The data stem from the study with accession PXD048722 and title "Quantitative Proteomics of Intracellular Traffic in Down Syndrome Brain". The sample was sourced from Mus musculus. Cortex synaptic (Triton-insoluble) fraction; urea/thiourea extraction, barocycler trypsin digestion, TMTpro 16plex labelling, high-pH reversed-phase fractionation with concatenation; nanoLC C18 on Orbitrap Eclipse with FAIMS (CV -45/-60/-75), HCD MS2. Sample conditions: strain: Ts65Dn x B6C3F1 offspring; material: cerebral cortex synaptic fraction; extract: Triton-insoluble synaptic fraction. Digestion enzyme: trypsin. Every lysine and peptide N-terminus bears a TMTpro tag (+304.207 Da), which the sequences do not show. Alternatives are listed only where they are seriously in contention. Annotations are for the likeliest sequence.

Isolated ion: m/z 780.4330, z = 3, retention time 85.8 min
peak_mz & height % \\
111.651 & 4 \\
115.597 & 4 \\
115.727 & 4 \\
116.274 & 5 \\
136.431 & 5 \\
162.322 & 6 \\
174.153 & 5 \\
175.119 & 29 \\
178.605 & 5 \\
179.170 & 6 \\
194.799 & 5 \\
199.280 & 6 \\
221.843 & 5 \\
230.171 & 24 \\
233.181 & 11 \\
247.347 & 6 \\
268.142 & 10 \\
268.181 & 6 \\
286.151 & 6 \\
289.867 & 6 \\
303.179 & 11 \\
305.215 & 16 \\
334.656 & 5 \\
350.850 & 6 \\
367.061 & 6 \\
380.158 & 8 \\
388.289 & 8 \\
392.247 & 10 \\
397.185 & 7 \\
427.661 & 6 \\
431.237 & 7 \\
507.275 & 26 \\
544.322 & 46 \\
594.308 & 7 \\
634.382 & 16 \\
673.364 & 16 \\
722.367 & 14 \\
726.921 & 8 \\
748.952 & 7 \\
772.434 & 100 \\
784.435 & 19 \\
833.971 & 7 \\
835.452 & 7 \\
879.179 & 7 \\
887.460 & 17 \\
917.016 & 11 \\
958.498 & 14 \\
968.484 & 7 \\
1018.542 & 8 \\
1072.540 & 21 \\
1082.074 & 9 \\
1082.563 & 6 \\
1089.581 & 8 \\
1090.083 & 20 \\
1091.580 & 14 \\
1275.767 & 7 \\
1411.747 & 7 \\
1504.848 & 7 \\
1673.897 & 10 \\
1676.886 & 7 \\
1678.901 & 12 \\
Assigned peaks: 175.12 -> y1; 286.15 -> y2-NH3; 303.18 -> y2; 305.22 -> tag ion; 392.25 -> b1; 431.24 -> y3; 507.28 -> b2; 544.32 -> y4; 594.31 -> b3; 634.38 -> b6(2+); 673.36 -> y5; 722.37 -> b4; 726.92 -> b8(2+); 772.43 -> y6; 784.44 -> b9(2+); 833.97 -> b10(2+); 835.45 -> b5; 887.46 -> y7; 917.02 -> y13(2+); 958.50 -> y8; 1072.54 -> y9; 1504.85 -> y10
Candidate sequences:
#1 SDSQLKNADVELQQR - 99%
Modified residues: only the fixed ones; Elemental formula: C86[13C]14H169N25[15N]4O34; Theoretical neutral mass: 2338.2738 Da; Precursor error: +1.4 ppm; Cleavages seen: 14 of 14; From protein: AP-2 complex subunit alpha-2 (Ap2a2, P17427); Protein positions: 564-578; Species: Mus musculus; Residues whose order the peaks leave open: none